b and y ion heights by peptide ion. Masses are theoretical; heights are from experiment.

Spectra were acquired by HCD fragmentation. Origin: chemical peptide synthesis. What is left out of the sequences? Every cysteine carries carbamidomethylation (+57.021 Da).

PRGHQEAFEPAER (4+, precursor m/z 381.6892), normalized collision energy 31
175.119		23 [y1]
224.624		2 [b4++]
236.629		22 [y4++]
254.161		2 [b2]
288.654		20 [b5++]
304.162		22 [y2]
353.175		70 [b6++]
375.199		48 [y3]
388.694		100 [b7++]
448.242		36 [b4]
462.228		20 [b8++]
472.251		56 [y4]
526.749		7 [b9++]
576.300		4 [b5]
705.343		5 [b6]
776.380		12 [b7]
923.448		2 [b8]

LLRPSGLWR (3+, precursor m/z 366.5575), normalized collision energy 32
175.119		22 [y1]
227.175		1 [b2]
358.198		8 [y6++]
361.198		17 [y2]
383.277		4 [b3]
436.248		30 [y7++]
474.282		3 [y3]
492.791		100 [y8++]
531.304		7 [y4]
618.336		9 [y5]
624.383		16 [b6]
715.389		40 [y6]

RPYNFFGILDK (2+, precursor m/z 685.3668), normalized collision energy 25
147.113		66 [y1]
254.161		7 [b2]
262.140		100 [y2]
375.224		66 [y3]
413.206		2 [b6++]
417.224		3 [b3]
441.716		13 [b7++]
488.308		5 [y4]
498.259		13 [b8++]
531.267		5 [b4]
545.329		14 [y5]
554.801		4 [b9++]
607.316		1 [y10++]
612.314		7 [b10++]
678.336		11 [b5]
692.398		6 [y6]
825.404		14 [b6]
839.466		2 [y7]
882.426		32 [b7]
953.509		1 [y8]
995.510		56 [b8]
1108.594		43 [b9]
1116.572		3 [y9]
1213.625		9 [y10]
1223.621		47 [b10]

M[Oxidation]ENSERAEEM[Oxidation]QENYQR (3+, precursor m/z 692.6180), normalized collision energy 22
175.119		10 [y1]
277.085		30 [b2]
303.178		8 [y2]
391.128		8 [b3]
417.674		4 [b7++]
419.196		4 [y6++]
466.241		12 [y3]
482.195		12 [b8++]
492.714		16 [y7++]
546.717		18 [b9++]
557.235		10 [y8++]
580.284		32 [y4]
620.234		30 [b10++]
657.275		4 [y10++]
684.264		24 [b11++]
709.326		26 [y5]
735.326		12 [y11++]
748.785		30 [b12++]
799.847		14 [y12++]
805.807		12 [b13++]
834.341		2 [b7]
837.385		22 [y6]
843.363		36 [y13++]
887.338		8 [b14++]
900.384		100 [y14++]
951.367		10 [b15++]
963.384		8 [b8]
964.906		18 [y15++]
984.420		8 [y7]
1092.426		8 [b9]
1113.463		8 [y8]
1239.462		4 [b10]

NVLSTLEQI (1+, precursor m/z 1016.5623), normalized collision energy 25
214.119		38 [b2]
260.160		22 [y2]
327.203		100 [b3]
389.203		45 [y3]
414.235		43 [b4]
502.287		32 [y4]
515.282		33 [b5]
603.335		36 [y5]
628.366		92 [b6]
757.409		99 [b7]
885.468		88 [b8]

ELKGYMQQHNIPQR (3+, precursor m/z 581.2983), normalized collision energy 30
175.119		20 [y1]
200.619		2 [y3++]
243.134		7 [b2]
303.178		2 [y2]
382.712		23 [y6++]
400.230		79 [y3]
428.250		2 [b4]
510.770		3 [y8++]
513.314		23 [y4]
558.269		6 [b9++]
576.291		24 [y9++]
615.290		7 [b10++]
627.357		54 [y5]
657.822		18 [y10++]
686.333		100 [y11++]
750.380		55 [y12++]
764.416		38 [y6]
892.475		13 [y7]
1020.533		6 [y8]

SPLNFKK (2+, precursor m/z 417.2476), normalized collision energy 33
147.113		50 [y1]
185.092		36 [b2]
275.208		32 [y2]
298.176		9 [b3]
373.732		100 [y6++]
412.219		10 [b4]
422.276		27 [y3]
536.319		70 [y4]
559.287		3 [b5]
649.403		96 [y5]
687.382		2 [b6]
746.456		19 [y6]